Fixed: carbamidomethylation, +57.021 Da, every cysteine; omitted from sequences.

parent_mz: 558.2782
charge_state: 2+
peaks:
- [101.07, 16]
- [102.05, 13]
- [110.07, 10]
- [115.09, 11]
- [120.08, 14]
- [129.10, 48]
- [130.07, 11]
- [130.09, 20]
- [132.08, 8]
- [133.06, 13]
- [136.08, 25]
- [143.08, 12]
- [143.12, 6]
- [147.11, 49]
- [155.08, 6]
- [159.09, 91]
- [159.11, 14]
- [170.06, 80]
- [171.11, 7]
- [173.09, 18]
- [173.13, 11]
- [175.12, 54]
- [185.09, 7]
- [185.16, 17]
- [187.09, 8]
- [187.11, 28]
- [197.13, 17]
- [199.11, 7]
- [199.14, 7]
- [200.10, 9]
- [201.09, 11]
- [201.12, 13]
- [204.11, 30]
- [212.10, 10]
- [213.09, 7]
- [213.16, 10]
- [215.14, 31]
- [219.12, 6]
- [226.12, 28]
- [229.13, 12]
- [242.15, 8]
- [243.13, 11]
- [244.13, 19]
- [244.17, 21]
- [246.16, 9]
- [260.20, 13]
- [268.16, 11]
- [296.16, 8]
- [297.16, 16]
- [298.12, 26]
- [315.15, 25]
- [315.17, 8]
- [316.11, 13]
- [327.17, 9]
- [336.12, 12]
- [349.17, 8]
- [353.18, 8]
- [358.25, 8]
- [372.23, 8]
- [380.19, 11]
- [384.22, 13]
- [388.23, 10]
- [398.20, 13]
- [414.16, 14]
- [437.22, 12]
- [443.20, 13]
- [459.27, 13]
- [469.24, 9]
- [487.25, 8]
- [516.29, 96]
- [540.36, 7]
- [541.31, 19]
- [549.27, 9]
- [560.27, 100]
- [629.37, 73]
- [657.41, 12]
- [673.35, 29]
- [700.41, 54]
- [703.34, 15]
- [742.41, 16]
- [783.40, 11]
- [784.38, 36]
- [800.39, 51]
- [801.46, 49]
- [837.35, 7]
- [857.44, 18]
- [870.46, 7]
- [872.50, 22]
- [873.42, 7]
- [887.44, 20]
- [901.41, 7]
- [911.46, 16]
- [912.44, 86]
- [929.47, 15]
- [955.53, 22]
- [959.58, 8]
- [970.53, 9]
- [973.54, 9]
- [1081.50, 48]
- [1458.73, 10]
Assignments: 101.07 -> immonium Q, 129.10 -> y1-H2O+, 130.09 -> y1-NH3+, 147.11 -> y1+, 159.09 -> immonium W, 244.13 -> y2-H2O+, 298.12 -> b2-NH3+, 315.15 -> b2+, 349.17 -> y3+, 414.16 -> int(PNSD), 443.20 -> b3+, 549.27 -> precursor-H2O++, 560.27 -> y5+, 673.35 -> y6+, 783.40 -> y7-H2O+, 784.38 -> y7-NH3+, 911.46 -> y8-H2O+, 912.44 -> y8-NH3+, 929.47 -> y8+
Putative IDs:
* WQQLPNSDK | weak, 60%
* WQQIPNSDK | very weak, 35%
I/L variants: identical fragment masses.
Measured neutral mass: 1114.542 Da

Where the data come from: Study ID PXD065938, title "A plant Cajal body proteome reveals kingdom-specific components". The sample material stems from Nicotiana benthamiana. Experimental condition: material: leaf nuclear fractions and isolated Cajal bodies; extract: fluorescence-activated sorted nuclei and particles, crosslink reversed; method: label-free, Orbitrap Exploris 480, top20 HCD; pooled peak list. Peptides were generated by digestion with trypsin. The peak lists were processed by MaxQuant, which moves fragments of known charge to their 1+ m/z.